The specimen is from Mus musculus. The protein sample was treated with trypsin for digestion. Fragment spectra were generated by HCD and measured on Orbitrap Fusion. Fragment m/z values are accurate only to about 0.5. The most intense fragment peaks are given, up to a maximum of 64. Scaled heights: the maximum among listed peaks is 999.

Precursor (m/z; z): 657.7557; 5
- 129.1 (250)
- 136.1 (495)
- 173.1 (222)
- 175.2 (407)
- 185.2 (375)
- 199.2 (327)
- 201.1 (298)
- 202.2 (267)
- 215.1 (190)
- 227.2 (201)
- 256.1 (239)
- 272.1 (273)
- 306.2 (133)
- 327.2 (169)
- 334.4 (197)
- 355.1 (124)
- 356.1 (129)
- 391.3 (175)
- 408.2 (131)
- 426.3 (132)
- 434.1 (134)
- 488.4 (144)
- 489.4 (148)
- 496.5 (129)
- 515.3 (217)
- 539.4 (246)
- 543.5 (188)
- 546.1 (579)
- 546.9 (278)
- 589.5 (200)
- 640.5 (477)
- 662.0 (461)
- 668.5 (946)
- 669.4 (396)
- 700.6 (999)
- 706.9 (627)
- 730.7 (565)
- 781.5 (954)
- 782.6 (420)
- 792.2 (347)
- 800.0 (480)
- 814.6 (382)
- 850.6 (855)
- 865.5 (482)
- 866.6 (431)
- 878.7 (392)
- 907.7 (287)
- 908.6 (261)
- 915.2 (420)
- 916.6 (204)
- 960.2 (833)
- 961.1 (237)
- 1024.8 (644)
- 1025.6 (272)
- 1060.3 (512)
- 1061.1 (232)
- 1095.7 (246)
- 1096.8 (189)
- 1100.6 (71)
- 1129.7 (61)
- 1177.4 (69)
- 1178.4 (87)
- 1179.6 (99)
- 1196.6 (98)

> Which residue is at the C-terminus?
The residue is arginine (R).

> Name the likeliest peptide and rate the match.
VRGLIEIISNAAEYENIPIRHHEDNLLR 99%

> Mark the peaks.
136.1 imm. Y, 175.2 y_1, 201.1 y_3++, 256.1 b_2, 391.3 b_7++, 408.2 b_4-H2O, 426.3 b_4, 515.3 y_4, 539.4 b_5, 640.5 y_15+++ or a_6, 668.5 b_6, 669.4 b_6 isotope, 700.6 y_11++, 781.5 b_7, 782.6 b_7 isotope, 878.7 y_14++, 960.2 y_15++, 1024.8 y_16++, 1060.3 y_17++, 1095.7 b_10 or y_18++

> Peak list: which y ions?
y1, y3, y4, y11, y14, y15, y16 and y17.